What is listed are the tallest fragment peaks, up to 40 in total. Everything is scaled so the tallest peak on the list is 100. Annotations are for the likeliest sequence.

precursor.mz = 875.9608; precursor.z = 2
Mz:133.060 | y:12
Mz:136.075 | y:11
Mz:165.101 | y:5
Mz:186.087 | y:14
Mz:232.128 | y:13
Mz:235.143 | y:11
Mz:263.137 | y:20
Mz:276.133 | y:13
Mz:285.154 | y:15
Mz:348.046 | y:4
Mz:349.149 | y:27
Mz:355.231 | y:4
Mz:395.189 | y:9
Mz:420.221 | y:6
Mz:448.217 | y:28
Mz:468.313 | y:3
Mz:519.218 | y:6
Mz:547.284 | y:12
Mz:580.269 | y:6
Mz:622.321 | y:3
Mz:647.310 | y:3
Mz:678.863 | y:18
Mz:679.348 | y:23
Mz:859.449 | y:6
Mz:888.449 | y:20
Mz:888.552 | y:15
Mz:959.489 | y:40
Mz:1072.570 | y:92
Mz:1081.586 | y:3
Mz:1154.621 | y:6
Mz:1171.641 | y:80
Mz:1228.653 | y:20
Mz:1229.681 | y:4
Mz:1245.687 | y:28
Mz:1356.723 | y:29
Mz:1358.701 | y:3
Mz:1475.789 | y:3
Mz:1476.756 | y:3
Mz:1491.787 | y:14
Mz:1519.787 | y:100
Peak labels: 133.060 y1; 136.075 Imm-Y; 186.087 int(GQ); 232.128 y2; 235.143 int(YV-CO); 263.137 int(YV); 276.133 b2; 285.154 int(VGQ); 349.149 int(GQY); 395.189 y3; 448.217 int(VGQY); 519.218 b4; 580.269 y5; 647.310 b5; 678.863 b12++; 679.348 y6; 888.449 b7; 959.489 b8; 1072.570 b9; 1154.621 b10-NH3; 1171.641 b10; 1228.653 b11; 1356.723 b12; 1475.789 y13; 1491.787 a13; 1519.787 b13
Shortlist:
* FQNEKIQAIVGQYVN, 99%
PTMs: none
Molecular formula: C79H123N21O24
Theoretical neutral mass: 1749.9050 Da
Bond coverage: 11 of 14
Stretches of unproven order: F1-Q2, N3-E4, I6-Q7

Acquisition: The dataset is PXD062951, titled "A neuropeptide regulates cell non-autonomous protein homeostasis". Sample organism: Caenorhabditis elegans. Experimental condition: material: whole worms (adult hermaphrodites); time: day 2 of adulthood; medium: liquid culture with E. coli OP50; extract: methanol/water/acetic acid peptide extract, delipidated, size-excluded, C18 desalted. The experiment did not involve protease digestion of the sample. MS used: Q Exactive.